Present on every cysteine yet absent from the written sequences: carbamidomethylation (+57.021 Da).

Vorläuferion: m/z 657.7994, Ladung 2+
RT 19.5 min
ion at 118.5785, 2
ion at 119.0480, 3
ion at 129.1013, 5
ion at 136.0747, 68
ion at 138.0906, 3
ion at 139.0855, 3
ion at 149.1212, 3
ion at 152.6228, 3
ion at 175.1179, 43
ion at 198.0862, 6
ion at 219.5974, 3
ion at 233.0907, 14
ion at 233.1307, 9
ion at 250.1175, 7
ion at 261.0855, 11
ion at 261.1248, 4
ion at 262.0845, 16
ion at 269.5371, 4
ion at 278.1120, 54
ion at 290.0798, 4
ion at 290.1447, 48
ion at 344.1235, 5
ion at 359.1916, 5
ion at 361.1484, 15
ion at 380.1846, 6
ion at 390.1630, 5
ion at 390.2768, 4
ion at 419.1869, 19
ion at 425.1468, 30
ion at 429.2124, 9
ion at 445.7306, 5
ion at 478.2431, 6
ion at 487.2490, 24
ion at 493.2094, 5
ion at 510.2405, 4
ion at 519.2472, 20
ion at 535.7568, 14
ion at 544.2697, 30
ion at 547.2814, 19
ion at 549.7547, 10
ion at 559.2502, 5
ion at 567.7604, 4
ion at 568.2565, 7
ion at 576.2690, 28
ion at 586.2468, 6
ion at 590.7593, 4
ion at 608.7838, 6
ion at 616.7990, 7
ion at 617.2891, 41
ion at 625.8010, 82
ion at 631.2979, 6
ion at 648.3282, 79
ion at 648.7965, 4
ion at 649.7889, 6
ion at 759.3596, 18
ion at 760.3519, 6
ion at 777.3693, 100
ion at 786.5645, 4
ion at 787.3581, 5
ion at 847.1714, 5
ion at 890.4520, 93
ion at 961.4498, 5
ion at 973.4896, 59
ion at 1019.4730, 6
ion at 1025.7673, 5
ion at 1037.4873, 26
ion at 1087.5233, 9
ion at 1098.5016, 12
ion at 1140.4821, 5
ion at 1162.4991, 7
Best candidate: YNM(ox)LETKEDR
Est. probability: 99%
Also possible: none
Chemical formula: C54H87N15O21S; Calculated monoisotopic mass: 1313.5922 Da; Share of listed intensity explained: 79%; Protein: Deoxyguanosinetriphosphate triphosphohydrolase (Fjoh_1521, A5FJS0); Protein's organism: Flavobacterium johnsoniae; Residues whose order the peaks leave open: none
Fragment annotation: 175.1179 (y1), 290.1447 (y2), 419.1869 (y3), 547.2814 (y4), 648.3282 (y5), 777.3693 (y6), 890.4520 (y7), 445.7306 (y7²⁺), 1037.4873 (y8), 519.2472 (y8²⁺), 576.2690 (y9²⁺), 278.1120 (b2), 425.1468 (b3), 1140.4821 (b9), 631.2979 (y5-NH3), 759.3596 (y6-H2O), 380.1846 (y6-H2O²⁺), 973.4896 (y8-CH4SO), 1019.4730 (y8-H2O), 487.2490 (y8-CH4SO²⁺), 510.2405 (y8-H2O²⁺), 544.2697 (y9-CH4SO²⁺), 567.7604 (y9-NH3²⁺), 261.0855 (b2-NH3), 361.1484 (b3-CH4SO), 250.1175 (a2), 625.8010 (p-CH4SO²⁺), 648.7965 (p-H2O²⁺), 233.1307 (M(ox)L-CO internal), 261.1248 (M(ox)L internal), 262.0845 (NM(ox) internal), 359.1916 (ETK internal), 136.0747 (immonium Y)

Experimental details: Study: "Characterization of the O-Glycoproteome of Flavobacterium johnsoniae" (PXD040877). The sample material stems from Flavobacterium johnsoniae UW101. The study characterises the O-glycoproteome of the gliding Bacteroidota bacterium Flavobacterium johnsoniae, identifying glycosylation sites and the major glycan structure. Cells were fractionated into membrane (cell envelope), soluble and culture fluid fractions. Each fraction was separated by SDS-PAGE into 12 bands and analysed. Recorded for this sample: strain: UW101; material: soluble fraction; extract: SDS-PAGE gel bands, trypsin digest. Digest: trypsin. Acquisition was done on Orbitrap Fusion Lumos.